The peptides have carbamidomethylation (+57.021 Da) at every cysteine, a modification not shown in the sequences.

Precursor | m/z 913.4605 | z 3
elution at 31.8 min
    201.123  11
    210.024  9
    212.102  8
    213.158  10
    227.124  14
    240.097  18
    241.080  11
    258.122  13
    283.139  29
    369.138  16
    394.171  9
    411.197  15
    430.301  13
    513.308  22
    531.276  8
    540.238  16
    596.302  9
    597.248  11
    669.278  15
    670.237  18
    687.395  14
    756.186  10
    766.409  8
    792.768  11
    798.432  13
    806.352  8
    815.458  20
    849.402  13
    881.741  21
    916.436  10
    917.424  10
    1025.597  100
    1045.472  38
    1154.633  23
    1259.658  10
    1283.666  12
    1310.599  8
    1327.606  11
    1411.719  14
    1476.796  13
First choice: SKDTVQQEEPGQQEEPIQQEGLIK
Reliability: 90%
Not ruled out: none
Precursor mass error: +6.9 ppm
Matched intensity: 62%
Cleavages seen: 10 of 23
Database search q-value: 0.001
Protein: Zinc finger and SCAN domain containing 18 (Zscan18, E9PUD6)
Observed mass: 2737.360 Da
Ions assigned: 201.123 [internal TV] | 283.139 [internal PGQ] | 411.197 [internal PGQQ] | 430.301 [y4] | 513.308 [y9++] | 531.276 [b5] | 540.238 [internal PGQQE] | 596.302 [internal PIQQE] | 669.278 [internal PGQQEE] | 687.395 [y6] | 798.432 [y7-NH3] | 815.458 [y7] | 916.436 [b8] | 1025.597 [y9] | 1045.472 [b9] | 1154.633 [y10] | 1283.666 [y11] | 1310.599 [b12-NH3] | 1327.606 [b12] | 1411.719 [y12]

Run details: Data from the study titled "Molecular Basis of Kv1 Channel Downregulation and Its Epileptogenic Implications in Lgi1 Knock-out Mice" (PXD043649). Species of origin: Mus musculus. Conditions of this sample: extract: anti-Kv1.2 immunoprecipitate (CHAPS-solubilised). The protein sample was treated with trypsin for digestion. Spectra were acquired on Q Exactive.